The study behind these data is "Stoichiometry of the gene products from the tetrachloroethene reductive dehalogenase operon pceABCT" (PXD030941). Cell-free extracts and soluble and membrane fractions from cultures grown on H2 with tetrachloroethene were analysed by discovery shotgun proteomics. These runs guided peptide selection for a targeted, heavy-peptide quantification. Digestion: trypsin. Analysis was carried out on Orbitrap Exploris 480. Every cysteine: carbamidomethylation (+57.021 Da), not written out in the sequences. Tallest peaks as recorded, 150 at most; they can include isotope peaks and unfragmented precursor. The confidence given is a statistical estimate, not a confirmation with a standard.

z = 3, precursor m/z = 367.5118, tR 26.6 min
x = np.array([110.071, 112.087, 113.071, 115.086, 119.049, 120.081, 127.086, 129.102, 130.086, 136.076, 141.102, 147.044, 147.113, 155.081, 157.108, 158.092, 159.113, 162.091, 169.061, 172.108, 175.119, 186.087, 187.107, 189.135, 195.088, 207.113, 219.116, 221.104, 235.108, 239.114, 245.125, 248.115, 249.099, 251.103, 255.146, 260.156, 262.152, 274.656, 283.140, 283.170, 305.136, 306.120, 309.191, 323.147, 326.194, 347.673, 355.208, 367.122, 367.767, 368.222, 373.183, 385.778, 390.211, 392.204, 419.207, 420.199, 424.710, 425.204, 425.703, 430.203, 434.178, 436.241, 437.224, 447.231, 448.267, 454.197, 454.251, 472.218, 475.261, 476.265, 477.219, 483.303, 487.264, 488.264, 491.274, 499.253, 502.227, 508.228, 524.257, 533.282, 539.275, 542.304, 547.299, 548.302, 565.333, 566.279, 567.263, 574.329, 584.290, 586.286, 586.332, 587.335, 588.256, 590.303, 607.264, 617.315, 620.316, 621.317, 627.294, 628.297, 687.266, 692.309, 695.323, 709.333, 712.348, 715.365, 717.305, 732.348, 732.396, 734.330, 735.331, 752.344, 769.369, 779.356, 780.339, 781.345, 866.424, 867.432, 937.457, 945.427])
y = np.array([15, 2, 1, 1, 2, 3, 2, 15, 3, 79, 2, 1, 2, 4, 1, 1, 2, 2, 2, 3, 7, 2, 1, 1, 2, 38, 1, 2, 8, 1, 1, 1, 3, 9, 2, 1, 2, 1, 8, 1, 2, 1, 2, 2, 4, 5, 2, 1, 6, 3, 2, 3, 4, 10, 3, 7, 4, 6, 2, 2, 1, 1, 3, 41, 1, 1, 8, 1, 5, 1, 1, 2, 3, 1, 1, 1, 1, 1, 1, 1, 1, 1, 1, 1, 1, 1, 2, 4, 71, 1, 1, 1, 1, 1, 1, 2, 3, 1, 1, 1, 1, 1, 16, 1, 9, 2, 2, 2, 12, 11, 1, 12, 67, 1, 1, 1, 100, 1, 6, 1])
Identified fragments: y1 +R 175.119; y2 +S 262.152; y3 +Q 390.211; y4 +G 447.231; y5 +H 584.290; y6 +Q 712.348; y7 +G 769.369; y8 +P 866.424; y9 +A 937.457; b2 +YA 235.108; y1-H2O 157.108; y1-NH3 158.092; y2-NH3 245.125; y3-NH3 373.183; y4-NH3 430.203; y5-H2O 566.279; y5-NH3 567.263; y6-NH3 695.323; y6-H2O++ 347.673; y7-NH3 752.344; y8-H2O++ 424.710; y8-NH3++ 425.204; a2 207.113; internal PG-CO 127.086; internal PG 155.081; internal GQ 186.087; internal HG 195.088; internal PGQ 283.140; internal GQH 323.147; internal PGQH 420.199; internal PGQHG 477.219; imm(H) 110.071; imm(R-NH3) 112.087; imm(Y) 136.076; y8-NH3++ 13C 425.703; y8 13C 867.432
Potential peptides:
#1 YAPGQHGQSR (confidence 0.99)
Calculated monoisotopic mass: 1099.5159 Da | Mass error: -2.1 ppm | Intensity explained: 74% | Termini: one end was not made by the enzyme